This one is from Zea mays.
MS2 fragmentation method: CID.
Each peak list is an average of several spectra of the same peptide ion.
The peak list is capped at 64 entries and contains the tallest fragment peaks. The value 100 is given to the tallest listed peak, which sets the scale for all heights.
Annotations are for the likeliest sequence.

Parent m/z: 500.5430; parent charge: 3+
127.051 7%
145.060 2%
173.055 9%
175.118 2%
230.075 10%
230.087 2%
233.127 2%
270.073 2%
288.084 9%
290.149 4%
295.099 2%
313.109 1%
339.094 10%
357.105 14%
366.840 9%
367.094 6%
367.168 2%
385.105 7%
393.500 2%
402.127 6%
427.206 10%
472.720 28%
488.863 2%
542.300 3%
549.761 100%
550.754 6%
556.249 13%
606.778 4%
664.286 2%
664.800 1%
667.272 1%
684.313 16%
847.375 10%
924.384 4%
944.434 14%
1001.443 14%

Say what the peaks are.
175.118,y_1 +R
290.149,y_2 +D
427.206,y_3 +H
556.249,y_4 +E
684.313,y_5 +Q
847.375,y_6 +Y
944.434,y_7 +P
472.720,y_7^2
1001.443,y_8 +G
549.761,y_9^2 +P
606.778,y_10^2 +N
664.286,y_11^2 +D
173.055,b_2 +GD
288.084,b_3 +D
402.127,b_4 +N
667.272,y_5-NH3
270.073,b_3-H2O
385.105,b_4-NH3
145.060,a_2
230.075,int(DN)

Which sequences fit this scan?
GDDNPGPYQEHDR (prob. 0.99)

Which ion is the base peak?
The identity of the m/z 549.761 peak is y_9^2: the last 9 residues (PGPYQEHDR), charge 2+.